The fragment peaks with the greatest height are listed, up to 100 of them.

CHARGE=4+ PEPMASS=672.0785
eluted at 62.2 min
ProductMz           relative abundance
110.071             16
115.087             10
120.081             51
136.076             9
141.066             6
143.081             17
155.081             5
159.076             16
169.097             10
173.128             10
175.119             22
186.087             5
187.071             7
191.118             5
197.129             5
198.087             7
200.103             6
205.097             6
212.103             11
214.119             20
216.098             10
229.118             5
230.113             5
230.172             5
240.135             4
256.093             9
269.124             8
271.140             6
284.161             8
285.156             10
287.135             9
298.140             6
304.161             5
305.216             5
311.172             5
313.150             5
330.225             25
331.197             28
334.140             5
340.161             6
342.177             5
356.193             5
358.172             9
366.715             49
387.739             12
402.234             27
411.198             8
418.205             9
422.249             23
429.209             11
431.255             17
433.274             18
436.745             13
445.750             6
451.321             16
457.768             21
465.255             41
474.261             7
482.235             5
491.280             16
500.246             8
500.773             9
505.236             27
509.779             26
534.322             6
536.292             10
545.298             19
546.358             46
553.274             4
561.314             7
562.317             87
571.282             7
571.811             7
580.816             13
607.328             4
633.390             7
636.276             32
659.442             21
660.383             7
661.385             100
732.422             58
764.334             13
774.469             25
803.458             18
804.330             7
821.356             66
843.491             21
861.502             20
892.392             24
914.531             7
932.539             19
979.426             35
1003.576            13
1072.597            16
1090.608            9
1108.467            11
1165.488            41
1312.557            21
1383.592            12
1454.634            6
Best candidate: (tmtpro)-GEAVAASGAAAAAAFGESAGQMSNER
Probability: 0.99
Could also be: none close
Modifications: a TMTpro tag on the N-terminus; Elemental formula: C104[13C]7H178N32[15N]2O41S; Theoretical neutral mass: 2684.2785 Da; Error: +2.4 ppm; Bonds covered: 19 of 25; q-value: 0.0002; Protein: Protein FAM177A1 (FAM177A1, Q8N128); Observed mass: 2684.285 Da
Marked peaks: 661.39 is b4+, 562.32 is b3+, 821.36 is y7+, 732.42 is b5+, 120.08 is imm(F), 1165.49 is y11+, 979.43 is y9+, 636.28 is y5+, 505.24 is y4+, 892.39 is y8+, 175.12 is y1+, 1312.56 is y12+, 214.12 is int AAA, 803.46 is b6+, 143.08 is int AA, 491.28 is b2+, 159.08 is int AS, 764.33 is y6+, 1383.59 is y13+, 212.10 is int AAS-H2O, 1108.47 is y10+, 285.16 is int AAAA, 216.10 is int ASG, 115.09 is int AA-CO, 418.21 is y3+, 287.14 is y2-NH3+, 804.33 is y7-NH3+, 187.07 is int GE, 633.39 is a4+, 198.09 is int ASG-H2O, 1454.63 is y14+, 141.07 is int AS-H2O, 205.10 is int FG, 534.32 is a3+, 200.10 is int GAA, 271.14 is int GAAA, 305.22 is whole tag, 186.09 is int GQ, 230.11 is int AAS, 304.16 is y2+, 334.14 is int FGE

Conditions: Sample origin: Homo sapiens. The sample: material: cells. Peptides were produced with trypsin as the protease. Spectra were acquired by HCD fragmentation.